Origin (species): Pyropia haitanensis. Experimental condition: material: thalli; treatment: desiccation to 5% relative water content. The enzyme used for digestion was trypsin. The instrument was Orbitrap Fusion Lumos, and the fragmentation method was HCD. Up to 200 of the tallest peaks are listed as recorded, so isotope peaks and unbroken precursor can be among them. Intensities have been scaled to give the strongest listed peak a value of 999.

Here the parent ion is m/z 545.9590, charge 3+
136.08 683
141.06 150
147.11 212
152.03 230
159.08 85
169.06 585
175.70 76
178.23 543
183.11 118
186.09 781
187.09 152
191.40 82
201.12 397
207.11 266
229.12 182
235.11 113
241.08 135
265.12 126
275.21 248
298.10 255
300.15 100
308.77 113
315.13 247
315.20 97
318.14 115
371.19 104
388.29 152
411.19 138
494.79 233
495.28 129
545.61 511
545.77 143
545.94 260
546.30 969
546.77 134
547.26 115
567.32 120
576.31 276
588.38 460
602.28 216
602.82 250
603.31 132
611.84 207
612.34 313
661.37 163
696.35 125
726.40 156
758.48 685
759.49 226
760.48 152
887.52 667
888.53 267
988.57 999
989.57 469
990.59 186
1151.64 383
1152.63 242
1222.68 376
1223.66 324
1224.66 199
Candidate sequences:
#1 GQEVAYTEGIEAIKK: confident
Mods: none
Elemental formula: C72H118N18O25
Matched intensity: 61%
Backbone bonds with an ion: 11 of 14
Neutral mass: 1634.855 Da
Peak annotations: 988.57: y(9), 186.09: b(2), 758.48: y(7), 136.08: imm(Y), 887.52: y(8), 169.06: b(2)-NH3, 989.57: y(9) 13C, 588.38: y(5), 201.12: internal EV-CO, 1151.64: y(10), 1222.68: y(11), 576.31: y(10)++, 888.53: y(8) 13C, 207.11: internal AY-CO, 298.10: b(3)-NH3, 275.21: y(2), 315.13: b(3), 1152.63: y(10) 13C, 494.79: y(9)++, 147.11: y(1), 611.84: y(11)++, 229.12: internal EV, 661.37: y(12)++, 388.29: y(3), 187.09: b(2) 13C, 265.12: internal YT, 567.32: y(10)-H2O++, 235.11: internal AY, 371.19: internal GIEA, 300.15: internal EVA